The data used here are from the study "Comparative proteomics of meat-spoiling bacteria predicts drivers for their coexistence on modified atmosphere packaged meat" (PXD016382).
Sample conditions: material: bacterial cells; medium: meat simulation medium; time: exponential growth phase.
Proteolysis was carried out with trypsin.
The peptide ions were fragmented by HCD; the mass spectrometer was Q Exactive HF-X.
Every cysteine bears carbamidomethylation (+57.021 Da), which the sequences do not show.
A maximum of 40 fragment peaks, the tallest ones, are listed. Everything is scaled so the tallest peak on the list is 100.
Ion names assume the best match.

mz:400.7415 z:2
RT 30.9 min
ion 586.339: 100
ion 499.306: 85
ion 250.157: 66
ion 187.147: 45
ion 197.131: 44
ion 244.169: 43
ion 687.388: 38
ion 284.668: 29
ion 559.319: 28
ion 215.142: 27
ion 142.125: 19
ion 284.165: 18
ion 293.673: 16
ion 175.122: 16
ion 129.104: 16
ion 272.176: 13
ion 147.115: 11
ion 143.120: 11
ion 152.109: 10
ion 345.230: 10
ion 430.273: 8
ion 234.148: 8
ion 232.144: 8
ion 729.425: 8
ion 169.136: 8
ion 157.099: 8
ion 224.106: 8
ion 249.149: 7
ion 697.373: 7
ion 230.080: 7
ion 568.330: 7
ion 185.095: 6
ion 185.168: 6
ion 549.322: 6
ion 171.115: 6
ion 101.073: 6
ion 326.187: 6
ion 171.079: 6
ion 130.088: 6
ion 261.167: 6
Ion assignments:
mz,ion
175.122,y1
232.144,y2
345.230,y3
499.306,y5
250.157,y5^2
586.339,y6
293.673,y6^2
687.388,y7
215.142,b2
568.330,y6-H2O
284.668,y6-H2O^2
197.131,b2-H2O
284.165,b3-H2O
187.147,a2
143.120,internal GI-CO
157.099,internal SP-CO
171.115,internal GI
185.095,internal SP
Peptide: LTSPGIGR - 0.99
Modified residues: none
Theoretical neutral mass: 799.4552 Da
Precursor mass error: +16.5 ppm
Share of listed intensity explained: 69%
Bonds covered: 6 of 7
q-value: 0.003